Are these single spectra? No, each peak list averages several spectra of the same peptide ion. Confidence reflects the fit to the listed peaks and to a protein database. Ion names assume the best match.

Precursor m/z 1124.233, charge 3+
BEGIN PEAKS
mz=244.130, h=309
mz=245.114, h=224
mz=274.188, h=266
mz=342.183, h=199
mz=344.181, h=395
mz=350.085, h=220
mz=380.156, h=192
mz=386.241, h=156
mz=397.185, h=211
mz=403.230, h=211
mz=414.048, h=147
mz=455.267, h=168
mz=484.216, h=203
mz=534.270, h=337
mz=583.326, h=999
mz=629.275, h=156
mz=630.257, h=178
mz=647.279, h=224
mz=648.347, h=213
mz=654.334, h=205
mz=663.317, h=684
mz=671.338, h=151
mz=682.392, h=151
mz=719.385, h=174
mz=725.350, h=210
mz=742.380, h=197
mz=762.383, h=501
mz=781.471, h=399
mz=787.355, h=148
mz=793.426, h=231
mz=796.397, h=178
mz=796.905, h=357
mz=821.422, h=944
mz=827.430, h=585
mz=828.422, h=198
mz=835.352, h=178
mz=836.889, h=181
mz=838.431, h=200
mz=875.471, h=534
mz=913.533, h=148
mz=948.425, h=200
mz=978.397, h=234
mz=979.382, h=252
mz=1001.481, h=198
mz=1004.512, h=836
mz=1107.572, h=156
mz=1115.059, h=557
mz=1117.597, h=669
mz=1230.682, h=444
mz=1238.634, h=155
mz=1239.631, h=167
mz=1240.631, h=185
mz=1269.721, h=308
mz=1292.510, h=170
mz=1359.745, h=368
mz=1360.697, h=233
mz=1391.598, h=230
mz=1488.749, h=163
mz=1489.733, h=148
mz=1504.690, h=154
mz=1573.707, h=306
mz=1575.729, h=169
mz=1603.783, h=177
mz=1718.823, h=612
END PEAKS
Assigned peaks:
mz,ion
344.181,y3 +IN[+0.9840]P
397.185,b5
484.216,b6 +S
647.279,b7 +Y
835.352,b9 +GM
948.425,b10 +L
1292.510,b13 +DND
1391.598,b14 +V
1504.690,b15 +L
380.156,b5-NH3
629.275,b7-H2O
630.257,b7-NH3
1573.707,b16-H2O
Assignment: GGNPASYGMLDNDVLSVIALNDQSIIAQVAIN[+0.9840]P (prob. 80%); else GGNPASYGMLDNDVLSVIALN[+0.9840]DQSIIAQVAINP (prob. 10%)
From protein: Phosphodiesterase YfcE (yfcE, P67095) | Species: Escherichia coli

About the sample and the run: Derived from Escherichia coli. MS2 fragmentation method: HCD.